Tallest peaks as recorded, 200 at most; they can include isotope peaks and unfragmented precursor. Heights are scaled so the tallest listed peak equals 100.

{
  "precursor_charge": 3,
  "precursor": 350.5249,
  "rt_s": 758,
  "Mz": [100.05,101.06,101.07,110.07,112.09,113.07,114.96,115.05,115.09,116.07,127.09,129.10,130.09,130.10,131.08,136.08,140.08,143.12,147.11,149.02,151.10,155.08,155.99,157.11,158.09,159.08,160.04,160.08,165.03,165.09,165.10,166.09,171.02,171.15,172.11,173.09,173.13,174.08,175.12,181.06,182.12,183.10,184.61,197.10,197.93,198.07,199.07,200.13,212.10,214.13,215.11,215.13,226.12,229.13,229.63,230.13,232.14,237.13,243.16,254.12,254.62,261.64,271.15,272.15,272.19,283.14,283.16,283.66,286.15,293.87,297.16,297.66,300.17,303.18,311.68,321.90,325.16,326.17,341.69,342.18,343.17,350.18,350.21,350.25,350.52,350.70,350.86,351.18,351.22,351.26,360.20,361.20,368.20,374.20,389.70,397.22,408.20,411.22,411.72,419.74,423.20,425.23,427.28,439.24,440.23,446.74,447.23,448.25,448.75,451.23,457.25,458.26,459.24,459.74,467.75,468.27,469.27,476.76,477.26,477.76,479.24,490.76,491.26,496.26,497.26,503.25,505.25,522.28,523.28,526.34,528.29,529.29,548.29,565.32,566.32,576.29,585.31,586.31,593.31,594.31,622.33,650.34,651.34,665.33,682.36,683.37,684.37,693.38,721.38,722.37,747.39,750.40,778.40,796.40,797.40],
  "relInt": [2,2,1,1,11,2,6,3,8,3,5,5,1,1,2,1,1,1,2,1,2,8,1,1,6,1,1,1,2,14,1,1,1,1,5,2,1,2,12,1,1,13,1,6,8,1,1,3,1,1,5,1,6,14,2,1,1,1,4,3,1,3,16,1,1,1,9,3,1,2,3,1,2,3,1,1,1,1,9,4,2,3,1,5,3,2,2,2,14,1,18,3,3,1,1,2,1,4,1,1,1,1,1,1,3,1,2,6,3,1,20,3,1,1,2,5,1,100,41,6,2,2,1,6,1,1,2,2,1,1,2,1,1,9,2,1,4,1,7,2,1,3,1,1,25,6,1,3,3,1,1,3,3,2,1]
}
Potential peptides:
  PRGPANPGQR - possible, 60%
  PRGPNAPGQR - unlikely, 35%
The order of two neighbouring residues is in doubt.
Fragment assignments for the first candidate: Q immonium at 101.07 | R-NH3 immonium at 112.09 | y1-H2O at 157.11 | y1-NH3 at 158.09 | y1 at 175.12 | int(GPA) at 226.12 | y4++ at 229.13 | y4++ isotope at 229.63 | y4++ 2nd isotope at 230.13 | b2-NH3 at 237.13 | int(PAN) at 283.14 | y5++ at 286.15 | b6++ at 297.16 | b6++ isotope at 297.66 | y2 at 303.18 | y3-NH3 at 343.17 | prec+++ at 350.52 | prec+++ isotope at 350.86 | y3 at 360.20 | b8++ at 374.20 | y4-H2O at 439.24 | y4-NH3 at 440.23 | y4 at 457.25 | y4 isotope at 458.26 | y9++ at 476.76 | y9++ isotope at 477.26 | y9++ 2nd isotope at 477.76 | a6 at 565.32 | a6 isotope at 566.32 | b6 at 593.31 | b6 isotope at 594.31 | b8 at 747.39 | y8 at 796.40 | y8 isotope at 797.40
Apparently also in the isolation window: PGGRPGAPGAGR (3+, m/z 350.52): b2 at 155.08 | b3 at 212.10 | y2 at 232.14 | b4 at 368.20 | b6 at 522.28 | y6 at 528.29 | y7 at 585.31 | y8 at 682.36

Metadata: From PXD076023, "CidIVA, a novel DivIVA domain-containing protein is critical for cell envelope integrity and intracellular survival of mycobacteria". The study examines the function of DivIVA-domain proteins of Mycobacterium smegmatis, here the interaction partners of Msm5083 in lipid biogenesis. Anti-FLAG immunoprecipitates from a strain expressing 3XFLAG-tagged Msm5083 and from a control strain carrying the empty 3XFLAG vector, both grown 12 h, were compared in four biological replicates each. Peptides were generated by digestion with trypsin. Instrument = orbitrap; fragmentation = HCD.